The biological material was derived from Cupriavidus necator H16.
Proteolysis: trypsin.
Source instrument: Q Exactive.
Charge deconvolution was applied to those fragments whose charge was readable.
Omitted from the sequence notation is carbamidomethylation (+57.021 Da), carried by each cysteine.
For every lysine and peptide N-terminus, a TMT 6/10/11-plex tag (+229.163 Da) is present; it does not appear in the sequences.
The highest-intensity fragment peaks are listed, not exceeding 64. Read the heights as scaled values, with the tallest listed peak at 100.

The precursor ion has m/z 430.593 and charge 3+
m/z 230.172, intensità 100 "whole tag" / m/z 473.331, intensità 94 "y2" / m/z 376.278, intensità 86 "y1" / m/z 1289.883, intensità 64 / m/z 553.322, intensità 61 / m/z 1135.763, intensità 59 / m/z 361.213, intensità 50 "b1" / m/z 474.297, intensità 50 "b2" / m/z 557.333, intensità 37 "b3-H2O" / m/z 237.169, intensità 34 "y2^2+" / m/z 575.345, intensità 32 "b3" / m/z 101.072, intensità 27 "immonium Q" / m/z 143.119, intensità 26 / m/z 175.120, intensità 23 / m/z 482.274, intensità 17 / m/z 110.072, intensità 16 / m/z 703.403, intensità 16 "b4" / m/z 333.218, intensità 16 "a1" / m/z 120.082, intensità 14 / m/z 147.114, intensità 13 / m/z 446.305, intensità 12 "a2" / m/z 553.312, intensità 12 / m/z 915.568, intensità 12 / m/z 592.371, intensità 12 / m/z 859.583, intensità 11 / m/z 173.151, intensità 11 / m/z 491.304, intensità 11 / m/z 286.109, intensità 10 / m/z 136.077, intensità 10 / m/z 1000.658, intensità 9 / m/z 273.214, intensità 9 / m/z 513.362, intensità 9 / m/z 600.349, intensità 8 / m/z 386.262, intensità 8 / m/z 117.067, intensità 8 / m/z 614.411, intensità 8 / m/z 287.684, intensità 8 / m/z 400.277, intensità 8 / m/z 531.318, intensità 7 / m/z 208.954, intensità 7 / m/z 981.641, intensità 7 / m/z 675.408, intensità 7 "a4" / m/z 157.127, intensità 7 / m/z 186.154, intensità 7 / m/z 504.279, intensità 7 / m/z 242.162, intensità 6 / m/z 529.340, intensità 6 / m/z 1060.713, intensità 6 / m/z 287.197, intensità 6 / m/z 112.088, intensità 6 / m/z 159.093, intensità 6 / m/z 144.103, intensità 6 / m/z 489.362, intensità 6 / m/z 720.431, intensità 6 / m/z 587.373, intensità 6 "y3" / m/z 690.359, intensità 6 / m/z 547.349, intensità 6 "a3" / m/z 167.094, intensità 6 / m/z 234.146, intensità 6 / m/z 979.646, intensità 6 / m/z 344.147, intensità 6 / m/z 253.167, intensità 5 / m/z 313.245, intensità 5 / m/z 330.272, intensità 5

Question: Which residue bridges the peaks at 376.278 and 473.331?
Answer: Peak-to-peak difference 97.053; matches proline (P), residue mass 97.053.

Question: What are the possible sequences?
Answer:
1. MLTQNPK (99%)

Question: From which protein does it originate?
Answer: DUF883 domain-containing protein (H16_A0157, Q0KFB2), residues 1 to 7.

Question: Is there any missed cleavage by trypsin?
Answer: None present.